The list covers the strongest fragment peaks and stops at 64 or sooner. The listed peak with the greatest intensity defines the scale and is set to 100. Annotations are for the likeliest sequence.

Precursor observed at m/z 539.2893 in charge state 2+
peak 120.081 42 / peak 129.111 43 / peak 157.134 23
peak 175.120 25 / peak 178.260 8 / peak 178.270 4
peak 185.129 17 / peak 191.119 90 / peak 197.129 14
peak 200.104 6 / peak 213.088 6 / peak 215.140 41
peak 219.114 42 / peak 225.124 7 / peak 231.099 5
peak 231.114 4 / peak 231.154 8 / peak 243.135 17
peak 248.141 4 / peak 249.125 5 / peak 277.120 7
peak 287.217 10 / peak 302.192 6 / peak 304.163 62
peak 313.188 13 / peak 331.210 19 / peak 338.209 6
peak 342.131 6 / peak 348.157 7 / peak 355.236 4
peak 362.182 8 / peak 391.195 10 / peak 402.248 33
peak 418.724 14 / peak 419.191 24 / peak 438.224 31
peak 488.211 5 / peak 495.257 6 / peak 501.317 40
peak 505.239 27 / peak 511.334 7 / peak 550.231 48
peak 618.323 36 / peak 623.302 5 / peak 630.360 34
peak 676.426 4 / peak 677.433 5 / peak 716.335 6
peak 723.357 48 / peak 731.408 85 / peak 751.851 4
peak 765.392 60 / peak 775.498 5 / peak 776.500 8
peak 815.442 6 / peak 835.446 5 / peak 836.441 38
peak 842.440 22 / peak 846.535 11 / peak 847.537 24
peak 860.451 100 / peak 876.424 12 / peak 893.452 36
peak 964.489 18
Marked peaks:
ion	m/z
y1 +R	175.12
y2 +E	304.16
y3 +S	391.20
y4 +N	505.24
y5 +L	618.32
y6 +F	765.39
y7 +Q	893.45
y8 +A	964.49
b2 +LA	185.13
b3 +Q	313.19
y4-NH3	488.21
y7-NH3	876.42
y7-H2O(2+)	438.22
a2	157.13
F immonium	120.08
Putative peptide: LAQFLNSER
Match probability: 99%
PTMs: none | Monoisotopic mass: 1076.5615 Da | Intensity explained: 30% | Cleavages seen: 8 of 8 | Protein match: Probable amino acid ABC transporter, ATP-binding protein (RHE_PE00227, Q2K0L6) | Location: 235-243
Likely also present: AFETEVAGVR, charge 2, m/z 539.78; its peaks: b2 219.11, y3 331.21, b3 348.16, y4 402.25, y5 501.32, y6 630.36, y7 731.41, y8 860.45

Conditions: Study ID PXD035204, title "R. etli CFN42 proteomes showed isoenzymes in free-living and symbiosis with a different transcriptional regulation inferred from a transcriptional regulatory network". In terms of species, the sample is from Rhizobium etli CFN 42. Recorded for this sample: strain: CFN42; material: bacteroids from root nodules; setting: symbiosis with Phaseolus vulgaris; time: 18 days post-inoculation. Proteolysis: trypsin. Mass spectrometer: LTQ. Fragmentation method: HCD.